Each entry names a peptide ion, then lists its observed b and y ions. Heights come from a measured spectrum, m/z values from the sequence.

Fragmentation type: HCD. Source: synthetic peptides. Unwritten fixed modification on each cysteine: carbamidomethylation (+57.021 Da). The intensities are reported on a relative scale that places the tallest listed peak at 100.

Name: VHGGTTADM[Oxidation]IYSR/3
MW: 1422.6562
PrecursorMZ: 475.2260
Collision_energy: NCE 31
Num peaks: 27
175.119 22 y1
213.111 4 y3^2
237.135 35 b2
262.151 28 y2
269.653 2 y4^2
294.156 8 b3
312.659 2 b7^2
343.171 9 y5^2
370.172 8 b8^2
400.684 2 y6^2
425.214 100 y3
436.203 6 y7^2
443.690 7 b9^2
452.225 6 b5
486.726 1 y8^2
500.232 1 b10^2
538.298 58 y4
553.273 19 b6
581.763 1 b11^2
624.310 17 b7
685.334 11 y5
739.337 26 b8
800.361 10 y6
871.398 2 y7
886.372 13 b9
972.445 1 y8
999.456 1 b10

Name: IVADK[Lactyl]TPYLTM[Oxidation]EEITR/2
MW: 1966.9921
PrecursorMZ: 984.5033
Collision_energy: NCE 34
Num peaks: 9
175.119 41 y1
213.160 27 b2
276.167 8 y2
284.197 10 b3
399.224 8 b4
895.419 11 y7
1008.503 12 y8
1268.619 100 y10
1369.667 13 y11

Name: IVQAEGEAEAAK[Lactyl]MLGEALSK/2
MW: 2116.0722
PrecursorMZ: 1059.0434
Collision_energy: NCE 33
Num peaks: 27
147.113 15 y1
213.160 45 b2
234.145 56 y2
341.218 78 b3
347.229 23 y3
412.255 36 b4
418.266 58 y4
541.298 15 b5
547.309 18 y5
598.320 7 b6
604.330 100 y6
717.414 59 y7
727.362 19 b7
798.399 10 b8
848.455 77 y8
927.442 8 b9
998.479 7 b10
1048.571 62 y9
1069.516 6 b11
1119.608 57 y10
1190.645 65 y11
1319.688 49 y12
1390.725 60 y13
1519.767 19 y14
1576.789 72 y15
1705.831 25 y16
1776.868 20 y17

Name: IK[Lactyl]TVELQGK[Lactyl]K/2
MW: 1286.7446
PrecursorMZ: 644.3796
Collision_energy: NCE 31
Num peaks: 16
147.113 33 y1
314.207 90 b2
347.229 15 y2
404.250 35 y3
415.255 17 b3
437.256 4 y7^2
514.324 7 b4
532.309 19 y4
587.838 12 y9^2
774.436 44 y6
873.504 26 y7
884.509 1 b7
941.530 5 b8
974.552 100 y8
1141.646 1 b9
1174.668 12 y9

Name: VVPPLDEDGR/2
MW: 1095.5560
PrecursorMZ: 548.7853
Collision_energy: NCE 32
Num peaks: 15
175.119 6 y1
199.144 6 b2
232.140 13 y2
296.197 1 b3
347.167 1 y3
393.250 1 b4
401.190 20 y7^2
449.717 100 y8^2
476.210 2 y4
499.251 1 y9^2
591.237 4 y5
704.321 3 y6
801.374 20 y7
898.427 16 y8
997.495 1 y9

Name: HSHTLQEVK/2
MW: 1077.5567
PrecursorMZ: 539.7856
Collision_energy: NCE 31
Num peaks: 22
147.113 100 y1
225.098 85 b2
232.106 3 b4^2
246.181 70 y2
288.648 1 b5^2
352.677 22 b6^2
362.157 7 b3
375.224 6 y3
417.199 44 b7^2
427.740 9 y7^2
463.205 6 b4
466.733 3 b8^2
471.256 18 y8^2
503.282 6 y4
576.289 16 b5
616.366 19 y5
704.347 11 b6
717.414 30 y6
833.390 26 b7
854.473 37 y7
932.458 7 b8
941.505 29 y8

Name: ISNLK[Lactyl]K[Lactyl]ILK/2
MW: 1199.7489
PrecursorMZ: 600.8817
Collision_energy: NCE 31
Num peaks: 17
147.113 65 y1
201.123 100 b2
260.197 15 y2
315.166 22 b3
373.281 6 y3
387.260 11 y5^2
428.250 24 b4
443.802 4 y6^2
500.824 1 y7^2
544.340 7 y8^2
573.397 36 y4
628.366 25 b5
773.513 46 y5
828.483 8 b6
886.597 27 y6
1000.640 49 y7
1087.672 65 y8